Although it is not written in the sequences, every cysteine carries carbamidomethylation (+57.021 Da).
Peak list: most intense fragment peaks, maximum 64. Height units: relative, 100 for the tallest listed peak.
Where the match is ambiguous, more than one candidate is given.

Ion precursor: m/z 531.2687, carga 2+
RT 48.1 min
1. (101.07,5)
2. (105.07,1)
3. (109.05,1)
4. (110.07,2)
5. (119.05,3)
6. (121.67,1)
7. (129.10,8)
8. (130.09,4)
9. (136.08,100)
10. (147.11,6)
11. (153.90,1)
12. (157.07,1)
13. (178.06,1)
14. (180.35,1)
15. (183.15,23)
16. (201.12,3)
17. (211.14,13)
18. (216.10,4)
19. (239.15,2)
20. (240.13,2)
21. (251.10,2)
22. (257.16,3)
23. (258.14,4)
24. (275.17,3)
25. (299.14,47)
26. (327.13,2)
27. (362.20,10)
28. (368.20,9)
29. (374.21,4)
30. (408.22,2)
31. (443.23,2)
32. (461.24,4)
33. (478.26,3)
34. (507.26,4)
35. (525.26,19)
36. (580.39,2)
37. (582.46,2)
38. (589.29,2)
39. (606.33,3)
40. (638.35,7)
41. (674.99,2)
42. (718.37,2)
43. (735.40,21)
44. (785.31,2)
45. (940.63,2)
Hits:
- YYPLYSQK (tentative, 50%)
- YYPIYSQK (tentative, 50%)
The I/L forms fit the peaks equally well.
Ions assigned for the leading candidate: Imm-Q at 101.07; y1-H2O at 129.10; y1-NH3 at 130.09; Imm-Y at 136.08; y1 at 147.11; internal-PL-CO at 183.15; internal-PL at 211.14; internal-SQ at 216.10; internal-YS at 251.10; y2-H2O at 257.16; y2-NH3 at 258.14; y2 at 275.17; a2 at 299.14; b2 at 327.13; y3 at 362.20; y6++ at 368.20; internal-YPL at 374.21; internal-PLYS at 461.24; y4-H2O at 507.26; y4 at 525.26; internal-PLYSQ at 589.29; y5 at 638.35; y6-NH3 at 718.37; y6 at 735.40

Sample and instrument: Protein digestion was performed with trypsin. The measurements used Q Exactive as the mass spectrometer and HCD for fragmentation.